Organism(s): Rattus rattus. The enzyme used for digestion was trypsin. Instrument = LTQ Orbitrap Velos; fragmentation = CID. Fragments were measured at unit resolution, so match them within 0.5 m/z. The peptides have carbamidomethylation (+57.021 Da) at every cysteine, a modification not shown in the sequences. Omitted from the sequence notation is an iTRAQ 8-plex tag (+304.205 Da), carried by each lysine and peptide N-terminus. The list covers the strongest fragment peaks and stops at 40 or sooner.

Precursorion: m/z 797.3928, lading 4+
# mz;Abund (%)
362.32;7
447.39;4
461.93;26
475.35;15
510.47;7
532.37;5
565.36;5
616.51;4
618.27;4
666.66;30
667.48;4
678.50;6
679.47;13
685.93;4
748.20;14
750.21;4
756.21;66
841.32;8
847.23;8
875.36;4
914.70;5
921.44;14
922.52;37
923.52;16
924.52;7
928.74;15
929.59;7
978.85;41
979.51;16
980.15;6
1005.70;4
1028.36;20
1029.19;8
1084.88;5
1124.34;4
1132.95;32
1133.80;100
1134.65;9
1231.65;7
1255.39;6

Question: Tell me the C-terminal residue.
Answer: R, arginine.

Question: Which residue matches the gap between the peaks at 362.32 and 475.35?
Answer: For a gap of 113.03, the match is leucine or isoleucine (L/I), with residue mass 113.08.

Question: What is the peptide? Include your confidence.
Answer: GIGM[+15.9949]NEPLVDCEGYPRADVDLYQVR
Match confidence: very high

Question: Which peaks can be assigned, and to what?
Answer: 362.32 b1 | 447.39 a2 | 461.93 b6++ | 475.35 b2 | 532.37 b3 | 565.36 y4 | 666.66 y11++ | 678.50 y5 | 679.47 b4 | 748.20 y12++ | 921.44 y15++ | 922.52 b6 | 923.52 b6 13C | 928.74 b14++ | 978.85 y16++ | 1028.36 y17++ | 1084.88 y18++ | 1132.95 y19++ | 1231.65 b9 | 1255.39 b20++

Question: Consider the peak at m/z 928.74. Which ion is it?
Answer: m/z 928.74 is labelled b14++, which refers to the first 14 residues (GIGMNEPLVDCEGY), charge 2+.

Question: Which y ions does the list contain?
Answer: y4, y5, y11, y12, y15, y16, y17, y18 and y19.